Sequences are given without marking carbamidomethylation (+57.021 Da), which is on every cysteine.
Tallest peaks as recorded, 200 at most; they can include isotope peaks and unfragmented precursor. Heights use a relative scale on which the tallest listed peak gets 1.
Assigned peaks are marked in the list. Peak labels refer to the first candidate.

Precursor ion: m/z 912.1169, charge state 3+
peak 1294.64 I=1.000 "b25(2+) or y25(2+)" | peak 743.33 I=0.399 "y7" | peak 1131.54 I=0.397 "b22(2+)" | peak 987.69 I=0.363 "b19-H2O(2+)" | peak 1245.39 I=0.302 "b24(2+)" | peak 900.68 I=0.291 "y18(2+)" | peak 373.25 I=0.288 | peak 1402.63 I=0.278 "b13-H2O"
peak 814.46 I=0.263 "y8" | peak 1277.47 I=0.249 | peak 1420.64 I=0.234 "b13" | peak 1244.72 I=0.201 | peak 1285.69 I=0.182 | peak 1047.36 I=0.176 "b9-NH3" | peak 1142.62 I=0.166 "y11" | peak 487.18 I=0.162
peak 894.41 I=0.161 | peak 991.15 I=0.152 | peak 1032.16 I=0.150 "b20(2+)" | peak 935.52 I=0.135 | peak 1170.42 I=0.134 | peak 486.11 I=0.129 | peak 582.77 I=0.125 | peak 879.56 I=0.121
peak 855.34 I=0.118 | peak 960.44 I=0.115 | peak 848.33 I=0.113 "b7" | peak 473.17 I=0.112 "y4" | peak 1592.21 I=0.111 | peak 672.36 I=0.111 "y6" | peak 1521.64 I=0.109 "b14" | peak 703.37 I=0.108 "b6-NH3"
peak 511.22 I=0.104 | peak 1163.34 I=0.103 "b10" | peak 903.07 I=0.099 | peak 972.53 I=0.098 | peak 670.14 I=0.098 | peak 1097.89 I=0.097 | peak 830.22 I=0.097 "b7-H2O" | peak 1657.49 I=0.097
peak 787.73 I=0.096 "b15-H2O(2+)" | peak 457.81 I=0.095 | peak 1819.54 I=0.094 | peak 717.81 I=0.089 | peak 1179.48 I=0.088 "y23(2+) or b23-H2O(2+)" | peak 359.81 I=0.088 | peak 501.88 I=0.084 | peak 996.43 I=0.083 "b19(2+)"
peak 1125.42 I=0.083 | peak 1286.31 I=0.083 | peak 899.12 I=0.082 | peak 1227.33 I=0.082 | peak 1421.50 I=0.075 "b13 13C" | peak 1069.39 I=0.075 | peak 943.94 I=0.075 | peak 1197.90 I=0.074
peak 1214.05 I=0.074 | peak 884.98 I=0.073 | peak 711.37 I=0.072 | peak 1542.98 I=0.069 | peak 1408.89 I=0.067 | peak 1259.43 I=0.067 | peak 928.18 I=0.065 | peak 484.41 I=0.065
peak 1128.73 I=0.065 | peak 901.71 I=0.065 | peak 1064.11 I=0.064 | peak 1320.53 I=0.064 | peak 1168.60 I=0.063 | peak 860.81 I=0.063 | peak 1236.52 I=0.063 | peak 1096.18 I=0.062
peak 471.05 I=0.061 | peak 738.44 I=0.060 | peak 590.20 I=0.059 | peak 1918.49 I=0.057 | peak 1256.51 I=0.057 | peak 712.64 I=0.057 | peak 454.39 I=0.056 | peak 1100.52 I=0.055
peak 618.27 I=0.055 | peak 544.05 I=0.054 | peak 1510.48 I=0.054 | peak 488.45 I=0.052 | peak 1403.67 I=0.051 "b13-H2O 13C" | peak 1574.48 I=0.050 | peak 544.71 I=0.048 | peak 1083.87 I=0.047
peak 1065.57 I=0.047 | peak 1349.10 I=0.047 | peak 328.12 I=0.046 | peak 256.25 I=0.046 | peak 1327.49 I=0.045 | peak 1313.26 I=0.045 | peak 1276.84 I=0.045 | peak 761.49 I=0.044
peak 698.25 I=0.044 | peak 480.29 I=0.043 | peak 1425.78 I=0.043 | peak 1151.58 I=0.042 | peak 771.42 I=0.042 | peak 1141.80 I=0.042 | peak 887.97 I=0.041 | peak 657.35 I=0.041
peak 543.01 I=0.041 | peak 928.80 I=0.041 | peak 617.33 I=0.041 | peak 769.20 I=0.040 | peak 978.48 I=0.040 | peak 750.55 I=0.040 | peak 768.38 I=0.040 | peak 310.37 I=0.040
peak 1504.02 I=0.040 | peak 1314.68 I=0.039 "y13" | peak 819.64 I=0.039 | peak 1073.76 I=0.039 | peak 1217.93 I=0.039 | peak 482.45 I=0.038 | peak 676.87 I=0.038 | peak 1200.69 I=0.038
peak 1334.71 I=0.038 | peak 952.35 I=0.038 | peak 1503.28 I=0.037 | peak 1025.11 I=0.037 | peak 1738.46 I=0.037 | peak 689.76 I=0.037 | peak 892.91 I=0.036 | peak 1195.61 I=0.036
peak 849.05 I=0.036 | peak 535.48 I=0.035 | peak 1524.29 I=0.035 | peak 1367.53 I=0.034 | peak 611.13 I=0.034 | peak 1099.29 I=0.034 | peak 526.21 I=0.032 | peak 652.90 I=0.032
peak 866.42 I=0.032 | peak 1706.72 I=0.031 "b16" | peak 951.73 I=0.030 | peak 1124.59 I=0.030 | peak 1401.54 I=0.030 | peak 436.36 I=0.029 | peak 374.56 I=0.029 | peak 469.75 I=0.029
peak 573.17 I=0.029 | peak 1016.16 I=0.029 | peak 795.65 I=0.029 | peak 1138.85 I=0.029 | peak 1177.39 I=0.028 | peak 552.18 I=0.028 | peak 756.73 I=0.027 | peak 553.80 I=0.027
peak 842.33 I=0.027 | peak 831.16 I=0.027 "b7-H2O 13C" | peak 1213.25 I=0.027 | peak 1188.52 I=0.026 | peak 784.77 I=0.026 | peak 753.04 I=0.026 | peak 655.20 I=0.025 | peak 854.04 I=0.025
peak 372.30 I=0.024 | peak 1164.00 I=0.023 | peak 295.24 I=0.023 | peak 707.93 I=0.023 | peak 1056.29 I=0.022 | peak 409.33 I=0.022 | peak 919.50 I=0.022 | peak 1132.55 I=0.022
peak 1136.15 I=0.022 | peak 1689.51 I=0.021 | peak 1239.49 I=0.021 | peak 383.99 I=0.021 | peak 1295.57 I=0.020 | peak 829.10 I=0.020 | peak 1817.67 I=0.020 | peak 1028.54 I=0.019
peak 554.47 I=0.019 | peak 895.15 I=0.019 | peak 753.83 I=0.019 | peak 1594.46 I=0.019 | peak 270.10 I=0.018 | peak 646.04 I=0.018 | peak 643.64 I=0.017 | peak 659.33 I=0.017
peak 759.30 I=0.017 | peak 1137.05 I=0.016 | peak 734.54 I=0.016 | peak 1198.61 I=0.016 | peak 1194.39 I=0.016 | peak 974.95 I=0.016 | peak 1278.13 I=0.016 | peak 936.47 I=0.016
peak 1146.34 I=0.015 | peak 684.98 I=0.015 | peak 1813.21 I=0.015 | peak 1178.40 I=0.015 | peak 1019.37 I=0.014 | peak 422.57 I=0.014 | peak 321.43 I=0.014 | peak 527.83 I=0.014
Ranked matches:
1) M(ox)TEDNLQSEVDAATANITAAQANLVK - almost certain
Mods: oxidation on M1
Calculated mass: 2733.3127 Da
Precursor error: +5.9 ppm
Matched intensity: 37%
Backbone bonds with an ion: 12 of 25
Protein's organism: Acetobacterium wieringae
Precursor neutral mass: 2733.329 Da

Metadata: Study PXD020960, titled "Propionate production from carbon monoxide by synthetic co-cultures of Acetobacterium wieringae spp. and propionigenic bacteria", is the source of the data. The study's record names Acetobacterium wieringae and Anaerotignum neopropionicum DSM 3847. Peptides were produced with trypsin as the protease. Note that the data were acquired on LTQ Orbitrap with CID fragmentation. The fragment scans are low resolution (about ±0.5 m/z).